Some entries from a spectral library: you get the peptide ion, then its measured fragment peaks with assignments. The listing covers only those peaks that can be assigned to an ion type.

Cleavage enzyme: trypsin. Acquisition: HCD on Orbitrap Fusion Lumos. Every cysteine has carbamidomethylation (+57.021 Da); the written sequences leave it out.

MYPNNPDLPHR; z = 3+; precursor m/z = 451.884
104.053/35% (M immonium)
110.072/31% (H immonium)
136.076/100% (Y immonium)
175.120/61% (y1)
267.117/99% (a2)
326.148/33% (int. PNN)
409.233/54% (y3)
522.317/37% (y4)
530.273/19% (y9++)
538.228/17% (int. PNNPD)
734.397/46% (y6)
848.440/18% (y7)
Confidence: 99%